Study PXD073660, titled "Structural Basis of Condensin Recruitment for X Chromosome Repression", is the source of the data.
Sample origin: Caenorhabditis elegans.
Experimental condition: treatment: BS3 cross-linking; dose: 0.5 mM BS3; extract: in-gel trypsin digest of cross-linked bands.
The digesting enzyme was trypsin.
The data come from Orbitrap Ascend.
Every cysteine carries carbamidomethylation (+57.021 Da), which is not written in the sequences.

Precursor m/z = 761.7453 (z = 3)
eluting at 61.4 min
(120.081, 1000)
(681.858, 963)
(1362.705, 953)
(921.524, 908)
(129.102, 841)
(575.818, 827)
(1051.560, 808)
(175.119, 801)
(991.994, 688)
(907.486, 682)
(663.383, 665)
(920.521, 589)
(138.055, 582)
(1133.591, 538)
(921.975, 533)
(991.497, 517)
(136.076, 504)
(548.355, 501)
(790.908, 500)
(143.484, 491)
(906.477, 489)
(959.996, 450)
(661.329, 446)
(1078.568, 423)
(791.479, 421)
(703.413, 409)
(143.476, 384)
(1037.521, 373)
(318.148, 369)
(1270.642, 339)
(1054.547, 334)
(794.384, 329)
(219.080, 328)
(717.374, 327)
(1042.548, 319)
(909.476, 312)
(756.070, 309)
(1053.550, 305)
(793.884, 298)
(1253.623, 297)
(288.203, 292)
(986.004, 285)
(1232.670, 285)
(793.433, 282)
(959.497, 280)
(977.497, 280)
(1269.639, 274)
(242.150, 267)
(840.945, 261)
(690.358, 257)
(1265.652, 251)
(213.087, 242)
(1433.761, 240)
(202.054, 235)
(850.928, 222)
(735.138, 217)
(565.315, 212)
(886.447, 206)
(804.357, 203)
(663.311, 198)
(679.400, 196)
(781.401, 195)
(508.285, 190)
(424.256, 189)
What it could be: {"KAIQYVFAPDVMEKDFLLR": 0.99}
Chemical formula: C107H167N25O28S; Precursor error: +0.3 ppm; Explained intensity: 52%; From protein: Condensin complex subunit 1 (dpy-28, Q9U2M1)
Marked peaks:
m/z 120.081: F immonium
m/z 136.076: Y immonium
m/z 175.119: y1
m/z 213.087: PD internal
m/z 242.150: IQ internal
m/z 288.203: y2
m/z 424.256: b4-NH3
m/z 548.355: y4
m/z 575.818: y9^2
m/z 663.383: y5
m/z 681.858: y11^2
m/z 703.413: b6
m/z 717.374: y12^2
m/z 756.070: prec-NH3^3
m/z 790.908: y13^2
m/z 791.479: y6
m/z 920.521: y7
m/z 921.524: b8
m/z 921.975: y15^2
m/z 977.497: y16-NH3^2
m/z 986.004: y16^2
m/z 1042.548: y17^2
m/z 1051.560: y8
m/z 1133.591: b10
m/z 1232.670: b11
m/z 1265.652: y10
m/z 1362.705: y11